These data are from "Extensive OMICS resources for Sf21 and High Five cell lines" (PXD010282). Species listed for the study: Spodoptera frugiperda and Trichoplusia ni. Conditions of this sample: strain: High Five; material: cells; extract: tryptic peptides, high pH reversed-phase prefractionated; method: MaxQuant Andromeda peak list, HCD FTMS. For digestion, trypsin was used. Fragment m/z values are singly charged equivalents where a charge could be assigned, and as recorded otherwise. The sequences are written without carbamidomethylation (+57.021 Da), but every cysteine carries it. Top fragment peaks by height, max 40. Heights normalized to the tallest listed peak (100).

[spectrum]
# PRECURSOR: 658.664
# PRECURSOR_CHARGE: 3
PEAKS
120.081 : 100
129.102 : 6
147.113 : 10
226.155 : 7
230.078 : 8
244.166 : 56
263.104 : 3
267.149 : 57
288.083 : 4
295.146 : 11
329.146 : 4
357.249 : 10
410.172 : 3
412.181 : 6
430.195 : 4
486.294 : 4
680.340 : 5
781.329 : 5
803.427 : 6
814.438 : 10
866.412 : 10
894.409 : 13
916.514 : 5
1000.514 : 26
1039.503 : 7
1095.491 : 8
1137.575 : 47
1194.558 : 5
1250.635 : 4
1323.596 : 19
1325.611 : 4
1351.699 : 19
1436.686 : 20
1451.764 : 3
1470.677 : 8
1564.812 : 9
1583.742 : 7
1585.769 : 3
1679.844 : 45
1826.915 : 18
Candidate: FFDNVTLHWDNVELPK
Estimated probability: 99%
Could also be: n/a
Modifications: none
Calculated monoisotopic mass: 1972.9683 Da
Bonds covered: 11 of 15
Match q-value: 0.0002
Protein: L-galactose dehydrogenase-like (LOC113495667, A0A7E5VQ80)
Location: 302-317
Taxon: Trichoplusia ni
Measured neutral mass: 1972.970 Da
Peak assignments:
  120.081 immonium F
  129.102 y1-H2O
  147.113 y1
  226.155 y2-H2O
  230.078 DN internal
  244.166 y2
  263.104 FD internal
  267.149 a2
  295.146 b2
  329.146 DNV internal
  357.249 y3
  410.172 b3
  430.195 DNVT internal
  486.294 y4
  814.438 y7
  1000.514 y8
  1137.575 y9
  1351.699 y11
  1470.677 b12-H2O
  1564.812 y13
  1679.844 y14
  1826.915 y15